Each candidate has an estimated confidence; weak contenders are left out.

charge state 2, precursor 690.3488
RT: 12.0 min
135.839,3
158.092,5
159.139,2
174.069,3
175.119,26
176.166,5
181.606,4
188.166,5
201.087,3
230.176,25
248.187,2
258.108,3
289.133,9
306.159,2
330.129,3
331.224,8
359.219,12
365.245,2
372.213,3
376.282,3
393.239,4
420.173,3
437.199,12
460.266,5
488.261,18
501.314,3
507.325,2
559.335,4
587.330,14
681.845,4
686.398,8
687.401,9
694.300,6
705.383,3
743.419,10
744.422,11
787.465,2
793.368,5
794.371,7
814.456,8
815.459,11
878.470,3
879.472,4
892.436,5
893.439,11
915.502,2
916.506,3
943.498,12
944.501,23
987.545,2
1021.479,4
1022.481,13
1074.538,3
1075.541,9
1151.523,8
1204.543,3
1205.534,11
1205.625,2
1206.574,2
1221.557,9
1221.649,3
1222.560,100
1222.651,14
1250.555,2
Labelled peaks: 158.092 = y(1)-NH3, 175.119 = y(1), 258.108 = internal GAE, 289.133 = y(2)-NH3, 306.159 = y(2), 331.224 = a(1), 359.219 = b(1), 420.173 = y(3)-NH3, 437.199 = y(3), 460.266 = a(2), 488.261 = b(2), 559.335 = a(3), 587.330 = b(3), 681.845 = precursor-NH3++, 686.398 = b(4), 694.300 = y(6), 743.419 = b(5), 793.368 = y(7), 814.456 = b(6), 892.436 = y(8), 915.502 = a(7), 943.498 = b(7), 1021.479 = y(9), 1074.538 = b(8)
Top candidate: (tmt)-EEVVGAEMMR (high)
Molecular formula: C54[13C]4H99N14[15N]O19S2
Precursor mass error: +3.1 ppm
Cleavages seen: 9 of 9
Protein match: Protein translocase subunit SecA (secA, Q8X996)
Protein's organism: Escherichia coli
Observed mass: 1378.683 Da
Residues the ladder does not order: none

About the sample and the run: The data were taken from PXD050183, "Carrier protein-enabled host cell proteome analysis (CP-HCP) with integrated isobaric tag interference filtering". Taxon: Escherichia coli. Experimental condition: strain: DH5-alpha; material: cell lysate digest; medium: LB broth. The protein sample was treated with trypsin for digestion. The spectra come from Orbitrap Fusion, and fragmentation was by HCD.